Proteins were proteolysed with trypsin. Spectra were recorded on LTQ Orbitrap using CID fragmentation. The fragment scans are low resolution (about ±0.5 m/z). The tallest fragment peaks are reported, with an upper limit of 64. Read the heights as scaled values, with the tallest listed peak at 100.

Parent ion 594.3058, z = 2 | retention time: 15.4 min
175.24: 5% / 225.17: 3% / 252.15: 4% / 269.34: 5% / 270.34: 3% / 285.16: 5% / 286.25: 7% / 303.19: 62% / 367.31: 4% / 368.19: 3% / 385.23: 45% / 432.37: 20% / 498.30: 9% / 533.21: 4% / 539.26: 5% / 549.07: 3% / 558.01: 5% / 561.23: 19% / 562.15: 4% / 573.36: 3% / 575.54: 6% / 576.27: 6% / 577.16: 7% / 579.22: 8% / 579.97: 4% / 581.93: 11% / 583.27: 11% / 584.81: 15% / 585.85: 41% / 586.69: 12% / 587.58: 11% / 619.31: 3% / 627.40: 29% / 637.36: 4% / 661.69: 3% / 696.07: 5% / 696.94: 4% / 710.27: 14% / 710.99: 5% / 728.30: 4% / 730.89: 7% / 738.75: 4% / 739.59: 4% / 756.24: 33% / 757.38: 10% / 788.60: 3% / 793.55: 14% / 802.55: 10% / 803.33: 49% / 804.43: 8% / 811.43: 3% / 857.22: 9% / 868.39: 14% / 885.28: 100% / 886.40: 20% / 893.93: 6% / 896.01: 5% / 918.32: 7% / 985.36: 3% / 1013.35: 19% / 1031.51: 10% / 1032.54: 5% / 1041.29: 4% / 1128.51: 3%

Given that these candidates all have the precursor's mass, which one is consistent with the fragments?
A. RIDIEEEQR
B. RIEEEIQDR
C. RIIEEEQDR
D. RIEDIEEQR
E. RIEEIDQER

The answer is A.

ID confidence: 0.99
Ion assignments: {"y1": 175.24, "y2": 303.19, "y3": 432.37, "y4": 561.23, "y6": 803.33, "y7": 918.32, "y8": 1031.51, "b3": 385.23, "b4": 498.30, "b5": 627.40, "b6": 756.24, "b7": 885.28, "b8": 1013.35, "y2-H2O": 285.16, "y2-NH3": 286.25, "b2-H2O": 252.15, "b3-H2O": 367.31, "b7-NH3": 868.39, "y4 isotope": 562.15, "b6 isotope": 757.38, "y6 isotope": 804.43, "b7 isotope": 886.40, "y8 isotope": 1032.54}